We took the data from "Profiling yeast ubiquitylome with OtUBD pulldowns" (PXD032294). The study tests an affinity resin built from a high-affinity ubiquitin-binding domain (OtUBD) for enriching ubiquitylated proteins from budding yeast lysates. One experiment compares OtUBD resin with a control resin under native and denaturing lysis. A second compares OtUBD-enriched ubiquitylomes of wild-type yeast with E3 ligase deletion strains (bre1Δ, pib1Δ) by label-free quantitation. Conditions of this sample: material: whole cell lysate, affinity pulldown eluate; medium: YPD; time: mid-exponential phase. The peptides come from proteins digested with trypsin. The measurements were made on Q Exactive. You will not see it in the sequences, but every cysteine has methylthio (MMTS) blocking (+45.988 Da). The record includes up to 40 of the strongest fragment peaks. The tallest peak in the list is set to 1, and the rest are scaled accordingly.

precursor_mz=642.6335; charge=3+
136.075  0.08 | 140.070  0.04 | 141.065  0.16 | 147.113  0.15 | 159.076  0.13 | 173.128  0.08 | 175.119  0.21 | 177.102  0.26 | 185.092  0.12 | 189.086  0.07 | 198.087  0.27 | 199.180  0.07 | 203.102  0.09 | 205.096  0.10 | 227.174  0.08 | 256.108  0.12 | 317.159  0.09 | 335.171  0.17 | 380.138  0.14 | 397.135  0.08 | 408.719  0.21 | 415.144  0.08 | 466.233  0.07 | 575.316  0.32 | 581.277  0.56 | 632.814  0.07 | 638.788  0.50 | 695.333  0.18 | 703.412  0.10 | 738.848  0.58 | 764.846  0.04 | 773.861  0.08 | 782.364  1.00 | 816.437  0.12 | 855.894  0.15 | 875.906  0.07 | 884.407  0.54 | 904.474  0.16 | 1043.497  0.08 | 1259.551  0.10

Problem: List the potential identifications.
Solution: GTGFSSIDTEDENLRER [0.99]

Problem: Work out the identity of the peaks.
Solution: b2-H2O 141.065, b2 159.076, y1 175.119, internal GF-CO 177.102, b3-H2O 198.087, internal GF 205.096, y6 2+ 408.719, y7 2+ 466.233, y9 2+ 581.277, y10 2+ 638.788, y11 2+ 695.333, y12 2+ 738.848, y13 2+ 782.364, y6 816.437, y14 2+ 855.894, y15 2+ 884.407, y10-NH3 1259.551

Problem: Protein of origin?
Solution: Dolichyl-phosphate-mannose--protein mannosyltransferase 6 (PMT6, P42934), residues 6 to 22.